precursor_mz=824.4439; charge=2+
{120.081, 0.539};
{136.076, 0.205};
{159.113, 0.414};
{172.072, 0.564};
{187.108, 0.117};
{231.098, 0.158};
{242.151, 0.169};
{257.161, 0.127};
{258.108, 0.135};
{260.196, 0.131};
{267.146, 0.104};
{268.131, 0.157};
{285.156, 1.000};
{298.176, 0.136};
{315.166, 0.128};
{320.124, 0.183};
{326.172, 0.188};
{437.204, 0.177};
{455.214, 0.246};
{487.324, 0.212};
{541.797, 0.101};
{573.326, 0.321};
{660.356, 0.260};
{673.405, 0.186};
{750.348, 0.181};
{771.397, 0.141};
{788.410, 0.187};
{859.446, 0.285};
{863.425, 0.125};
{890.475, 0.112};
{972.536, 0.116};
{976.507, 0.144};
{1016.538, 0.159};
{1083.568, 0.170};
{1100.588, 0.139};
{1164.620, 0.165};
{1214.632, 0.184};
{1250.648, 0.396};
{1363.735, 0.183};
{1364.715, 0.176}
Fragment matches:
- 260.196: y2
- 487.324: y4
- 673.405: y5
- 1016.538: y8
- 1250.648: y10
- 1363.735: y11
- 172.072: b2
- 285.156: b3
- 267.146: b3-H2O
- 268.131: b3-NH3
- 257.161: a3
- 120.081: F immonium
Proposed sequence: NGLLSFDEVWNLLK (prob. 0.99)
Mods: none | Formula: C77H118N18O22 | Share of listed intensity explained: 43% | Cleavages seen: 7 of 13 | Stretches of unproven order: N1-G2, S5-F6, D7-V9, N11-L12, L13-K14

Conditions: The peptides result from digestion with trypsin. Acquired with HCD fragmentation.